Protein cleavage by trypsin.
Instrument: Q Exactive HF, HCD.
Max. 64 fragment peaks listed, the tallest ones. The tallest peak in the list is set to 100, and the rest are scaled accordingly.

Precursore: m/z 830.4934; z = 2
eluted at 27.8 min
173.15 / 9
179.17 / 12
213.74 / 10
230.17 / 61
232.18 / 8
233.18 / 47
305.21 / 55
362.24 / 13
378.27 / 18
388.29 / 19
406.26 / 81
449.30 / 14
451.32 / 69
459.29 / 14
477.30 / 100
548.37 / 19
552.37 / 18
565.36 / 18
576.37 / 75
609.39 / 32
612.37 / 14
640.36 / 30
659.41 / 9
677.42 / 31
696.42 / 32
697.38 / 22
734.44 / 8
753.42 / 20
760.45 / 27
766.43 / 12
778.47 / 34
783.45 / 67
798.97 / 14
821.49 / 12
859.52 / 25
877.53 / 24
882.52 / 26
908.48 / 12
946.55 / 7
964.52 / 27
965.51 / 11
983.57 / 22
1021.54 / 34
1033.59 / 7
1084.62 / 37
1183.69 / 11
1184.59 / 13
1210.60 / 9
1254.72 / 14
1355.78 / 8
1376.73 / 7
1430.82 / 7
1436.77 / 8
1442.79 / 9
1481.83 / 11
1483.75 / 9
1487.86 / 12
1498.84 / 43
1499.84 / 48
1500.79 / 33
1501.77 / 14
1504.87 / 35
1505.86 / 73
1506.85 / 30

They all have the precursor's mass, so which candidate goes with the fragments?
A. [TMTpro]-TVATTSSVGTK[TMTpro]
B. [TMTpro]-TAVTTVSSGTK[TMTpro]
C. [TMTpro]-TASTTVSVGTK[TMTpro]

Choose B, [TMTpro]-TAVTTVSSGTK[TMTpro].

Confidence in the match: firm, 99%
Annotation:
305.21: whole tag
378.27: a1+
406.26: b1+
449.30: a2+
451.32: y1+
459.29: b2-H2O+
477.30: b2+
548.37: a3+
552.37: y2+
576.37: b3+
609.39: y3+
659.41: b4-H2O+
677.42: b4+
696.42: y4+
760.45: b5-H2O+
766.43: y5-NH3+
778.47: b5+
783.45: y5+
821.49: parent-H2O++
859.52: b6-H2O+
877.53: b6+
882.52: y6+
946.55: b7-H2O+
983.57: y7+
1033.59: b8-H2O+
1084.62: y8+
1183.69: y9+
1254.72: y10+